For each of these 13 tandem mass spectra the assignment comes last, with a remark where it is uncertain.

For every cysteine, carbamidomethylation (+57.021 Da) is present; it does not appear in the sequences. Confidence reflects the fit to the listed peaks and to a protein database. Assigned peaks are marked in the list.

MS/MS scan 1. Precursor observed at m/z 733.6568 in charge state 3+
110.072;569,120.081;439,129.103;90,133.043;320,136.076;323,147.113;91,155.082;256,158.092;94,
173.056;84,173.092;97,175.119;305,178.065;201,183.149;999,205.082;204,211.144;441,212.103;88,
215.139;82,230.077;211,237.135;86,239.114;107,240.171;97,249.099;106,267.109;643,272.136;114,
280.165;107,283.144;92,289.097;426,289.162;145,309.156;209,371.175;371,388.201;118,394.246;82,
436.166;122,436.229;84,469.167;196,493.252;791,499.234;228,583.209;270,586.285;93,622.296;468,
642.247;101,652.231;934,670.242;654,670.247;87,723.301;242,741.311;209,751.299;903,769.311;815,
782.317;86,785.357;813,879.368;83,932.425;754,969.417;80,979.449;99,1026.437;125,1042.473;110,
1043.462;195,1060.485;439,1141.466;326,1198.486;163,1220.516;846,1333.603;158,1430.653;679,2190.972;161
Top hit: no peptide assigned

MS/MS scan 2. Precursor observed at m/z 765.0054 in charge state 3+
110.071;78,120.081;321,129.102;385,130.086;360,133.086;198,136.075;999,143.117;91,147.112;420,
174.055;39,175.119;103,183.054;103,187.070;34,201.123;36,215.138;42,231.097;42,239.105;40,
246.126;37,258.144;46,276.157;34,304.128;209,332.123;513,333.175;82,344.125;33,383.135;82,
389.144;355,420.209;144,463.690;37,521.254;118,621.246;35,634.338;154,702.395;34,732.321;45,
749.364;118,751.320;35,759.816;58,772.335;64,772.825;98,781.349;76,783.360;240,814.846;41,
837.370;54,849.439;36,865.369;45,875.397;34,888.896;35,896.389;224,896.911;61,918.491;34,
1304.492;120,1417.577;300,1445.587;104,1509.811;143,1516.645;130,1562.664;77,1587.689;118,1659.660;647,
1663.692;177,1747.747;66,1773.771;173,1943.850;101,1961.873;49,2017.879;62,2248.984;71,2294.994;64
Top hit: no confident match

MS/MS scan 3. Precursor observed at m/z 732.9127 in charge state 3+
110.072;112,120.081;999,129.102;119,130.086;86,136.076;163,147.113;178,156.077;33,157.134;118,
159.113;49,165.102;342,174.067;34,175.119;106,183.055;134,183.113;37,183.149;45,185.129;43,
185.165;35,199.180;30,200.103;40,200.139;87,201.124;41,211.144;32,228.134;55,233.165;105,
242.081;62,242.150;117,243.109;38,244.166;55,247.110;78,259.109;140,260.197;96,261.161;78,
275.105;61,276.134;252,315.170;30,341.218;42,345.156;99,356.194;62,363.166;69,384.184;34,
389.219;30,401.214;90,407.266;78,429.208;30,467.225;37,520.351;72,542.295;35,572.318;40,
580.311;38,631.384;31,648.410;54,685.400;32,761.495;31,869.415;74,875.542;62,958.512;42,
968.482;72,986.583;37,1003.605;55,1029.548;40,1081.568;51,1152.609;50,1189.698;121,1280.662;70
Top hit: unassigned

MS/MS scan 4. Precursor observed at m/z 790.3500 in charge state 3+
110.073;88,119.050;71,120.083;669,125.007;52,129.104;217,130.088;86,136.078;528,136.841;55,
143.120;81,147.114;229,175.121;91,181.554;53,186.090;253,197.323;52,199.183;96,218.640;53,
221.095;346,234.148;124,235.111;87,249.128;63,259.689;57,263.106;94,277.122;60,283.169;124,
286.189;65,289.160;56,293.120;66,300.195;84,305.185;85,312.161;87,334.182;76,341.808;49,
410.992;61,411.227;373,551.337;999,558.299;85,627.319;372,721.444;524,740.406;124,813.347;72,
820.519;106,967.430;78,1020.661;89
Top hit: none found

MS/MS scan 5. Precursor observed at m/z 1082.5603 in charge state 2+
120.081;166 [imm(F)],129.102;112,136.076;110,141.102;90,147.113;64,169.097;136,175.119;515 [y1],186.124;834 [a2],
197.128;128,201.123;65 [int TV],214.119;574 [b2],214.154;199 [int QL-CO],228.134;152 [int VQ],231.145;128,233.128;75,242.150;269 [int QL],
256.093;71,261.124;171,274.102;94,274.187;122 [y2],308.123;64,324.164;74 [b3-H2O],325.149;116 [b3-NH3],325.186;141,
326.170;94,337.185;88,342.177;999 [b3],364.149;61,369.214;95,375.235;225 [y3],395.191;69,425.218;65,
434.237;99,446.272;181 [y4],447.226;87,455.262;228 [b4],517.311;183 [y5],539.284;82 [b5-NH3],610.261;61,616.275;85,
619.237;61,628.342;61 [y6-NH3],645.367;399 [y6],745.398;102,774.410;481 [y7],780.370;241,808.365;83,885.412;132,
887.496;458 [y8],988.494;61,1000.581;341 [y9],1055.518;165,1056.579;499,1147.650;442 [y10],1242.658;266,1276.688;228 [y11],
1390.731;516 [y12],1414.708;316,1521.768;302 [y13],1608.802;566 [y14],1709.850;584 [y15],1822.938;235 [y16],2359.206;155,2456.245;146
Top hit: NVQLTSMNEFLLEQAATVR, firm
PTMs: none | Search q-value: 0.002

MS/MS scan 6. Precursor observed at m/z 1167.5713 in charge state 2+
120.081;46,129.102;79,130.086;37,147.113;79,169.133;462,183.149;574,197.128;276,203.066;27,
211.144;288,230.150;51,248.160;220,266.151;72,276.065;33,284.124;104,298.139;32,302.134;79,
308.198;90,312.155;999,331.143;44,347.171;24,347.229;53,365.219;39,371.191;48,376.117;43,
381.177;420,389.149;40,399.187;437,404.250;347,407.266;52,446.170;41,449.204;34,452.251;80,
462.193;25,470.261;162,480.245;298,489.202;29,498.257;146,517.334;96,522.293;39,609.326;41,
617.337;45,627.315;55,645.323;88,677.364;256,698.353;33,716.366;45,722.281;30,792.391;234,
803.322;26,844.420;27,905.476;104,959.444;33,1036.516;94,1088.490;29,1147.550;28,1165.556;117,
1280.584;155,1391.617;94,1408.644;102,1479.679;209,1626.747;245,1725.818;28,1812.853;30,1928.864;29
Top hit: not identified

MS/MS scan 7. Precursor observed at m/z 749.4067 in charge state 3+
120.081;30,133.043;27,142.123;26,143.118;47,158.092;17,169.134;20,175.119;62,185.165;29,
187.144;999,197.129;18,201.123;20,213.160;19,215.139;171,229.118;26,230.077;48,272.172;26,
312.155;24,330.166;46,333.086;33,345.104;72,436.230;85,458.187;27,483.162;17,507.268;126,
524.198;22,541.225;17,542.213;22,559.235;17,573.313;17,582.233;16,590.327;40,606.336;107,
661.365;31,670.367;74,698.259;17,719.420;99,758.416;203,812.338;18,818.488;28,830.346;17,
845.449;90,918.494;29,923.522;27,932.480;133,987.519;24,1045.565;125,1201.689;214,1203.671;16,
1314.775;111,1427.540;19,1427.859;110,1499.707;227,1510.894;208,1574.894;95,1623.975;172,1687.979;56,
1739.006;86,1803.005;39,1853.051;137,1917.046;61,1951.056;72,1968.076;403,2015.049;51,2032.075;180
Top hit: no peptide assigned

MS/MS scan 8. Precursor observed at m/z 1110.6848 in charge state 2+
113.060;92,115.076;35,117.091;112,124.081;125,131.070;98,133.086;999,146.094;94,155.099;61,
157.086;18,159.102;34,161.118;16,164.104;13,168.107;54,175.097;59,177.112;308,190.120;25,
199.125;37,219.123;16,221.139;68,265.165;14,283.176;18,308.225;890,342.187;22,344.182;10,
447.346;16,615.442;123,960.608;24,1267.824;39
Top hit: none found

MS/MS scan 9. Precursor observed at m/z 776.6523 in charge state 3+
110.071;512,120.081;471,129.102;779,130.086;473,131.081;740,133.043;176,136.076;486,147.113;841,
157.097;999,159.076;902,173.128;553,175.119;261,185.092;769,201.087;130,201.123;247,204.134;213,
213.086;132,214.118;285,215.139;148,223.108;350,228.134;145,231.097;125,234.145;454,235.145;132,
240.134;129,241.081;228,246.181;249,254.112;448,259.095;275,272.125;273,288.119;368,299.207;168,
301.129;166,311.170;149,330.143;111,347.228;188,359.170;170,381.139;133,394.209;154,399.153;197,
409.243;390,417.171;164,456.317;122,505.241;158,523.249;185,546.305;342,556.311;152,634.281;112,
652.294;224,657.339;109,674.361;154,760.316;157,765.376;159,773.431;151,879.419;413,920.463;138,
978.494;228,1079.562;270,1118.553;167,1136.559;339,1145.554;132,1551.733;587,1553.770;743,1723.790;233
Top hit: no confident match

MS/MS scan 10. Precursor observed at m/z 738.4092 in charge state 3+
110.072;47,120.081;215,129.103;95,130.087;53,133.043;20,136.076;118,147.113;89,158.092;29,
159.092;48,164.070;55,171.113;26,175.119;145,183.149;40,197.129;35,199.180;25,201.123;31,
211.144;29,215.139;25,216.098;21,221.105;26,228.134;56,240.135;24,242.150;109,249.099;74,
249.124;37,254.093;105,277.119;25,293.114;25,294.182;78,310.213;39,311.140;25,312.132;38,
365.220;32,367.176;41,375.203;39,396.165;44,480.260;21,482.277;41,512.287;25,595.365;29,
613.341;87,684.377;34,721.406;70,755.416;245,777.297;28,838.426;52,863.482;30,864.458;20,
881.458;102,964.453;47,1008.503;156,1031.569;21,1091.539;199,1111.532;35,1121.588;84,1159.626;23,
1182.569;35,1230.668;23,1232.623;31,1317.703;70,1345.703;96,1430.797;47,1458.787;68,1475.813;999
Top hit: unknown

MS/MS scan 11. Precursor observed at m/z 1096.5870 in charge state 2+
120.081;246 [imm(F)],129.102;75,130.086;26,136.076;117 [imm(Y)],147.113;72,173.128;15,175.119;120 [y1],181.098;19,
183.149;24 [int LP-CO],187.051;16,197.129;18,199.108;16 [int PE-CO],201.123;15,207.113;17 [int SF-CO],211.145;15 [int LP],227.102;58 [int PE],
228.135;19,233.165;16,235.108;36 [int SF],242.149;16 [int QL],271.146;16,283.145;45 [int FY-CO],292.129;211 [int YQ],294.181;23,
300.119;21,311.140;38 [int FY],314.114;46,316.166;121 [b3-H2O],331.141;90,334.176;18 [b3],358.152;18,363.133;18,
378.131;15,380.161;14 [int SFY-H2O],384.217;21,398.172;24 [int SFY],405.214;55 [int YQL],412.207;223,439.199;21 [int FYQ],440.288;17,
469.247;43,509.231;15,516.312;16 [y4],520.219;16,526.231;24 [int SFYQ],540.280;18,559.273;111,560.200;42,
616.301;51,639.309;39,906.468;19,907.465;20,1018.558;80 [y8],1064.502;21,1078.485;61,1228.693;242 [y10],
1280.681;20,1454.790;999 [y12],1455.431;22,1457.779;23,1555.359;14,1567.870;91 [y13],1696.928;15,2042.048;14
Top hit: VSFYQLPEPLPYLELLDR, good
PTMs: none | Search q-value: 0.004

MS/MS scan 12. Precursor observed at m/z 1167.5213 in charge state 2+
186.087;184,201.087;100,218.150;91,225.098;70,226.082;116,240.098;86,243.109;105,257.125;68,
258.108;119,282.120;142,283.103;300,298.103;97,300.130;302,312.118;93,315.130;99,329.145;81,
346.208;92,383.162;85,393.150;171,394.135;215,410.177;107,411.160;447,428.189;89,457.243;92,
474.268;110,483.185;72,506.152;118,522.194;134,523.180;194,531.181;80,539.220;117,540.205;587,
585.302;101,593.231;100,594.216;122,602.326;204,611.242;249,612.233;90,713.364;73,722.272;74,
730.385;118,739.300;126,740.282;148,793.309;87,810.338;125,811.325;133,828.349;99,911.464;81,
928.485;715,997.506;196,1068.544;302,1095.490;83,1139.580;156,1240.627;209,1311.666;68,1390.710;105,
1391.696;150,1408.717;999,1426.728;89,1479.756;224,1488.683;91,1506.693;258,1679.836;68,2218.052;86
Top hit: unknown

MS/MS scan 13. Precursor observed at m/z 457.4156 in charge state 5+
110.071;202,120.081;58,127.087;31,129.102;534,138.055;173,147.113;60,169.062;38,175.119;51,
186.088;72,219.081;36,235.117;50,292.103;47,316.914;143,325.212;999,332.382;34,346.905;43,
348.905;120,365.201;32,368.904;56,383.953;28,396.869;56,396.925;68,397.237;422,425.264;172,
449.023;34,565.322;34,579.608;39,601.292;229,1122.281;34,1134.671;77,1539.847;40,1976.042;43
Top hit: not identified

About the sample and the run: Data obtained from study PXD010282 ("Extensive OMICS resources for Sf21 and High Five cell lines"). Species in the dataset: Spodoptera frugiperda and Trichoplusia ni. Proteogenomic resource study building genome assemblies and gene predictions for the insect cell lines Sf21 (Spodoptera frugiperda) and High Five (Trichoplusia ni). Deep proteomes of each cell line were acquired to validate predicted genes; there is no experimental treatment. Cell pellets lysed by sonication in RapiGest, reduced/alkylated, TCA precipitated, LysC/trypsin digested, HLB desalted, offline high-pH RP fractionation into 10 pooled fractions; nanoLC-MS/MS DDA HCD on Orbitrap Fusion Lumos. Digest: trypsin. The peak lists were processed by MaxQuant, which moves fragments of known charge to their 1+ m/z.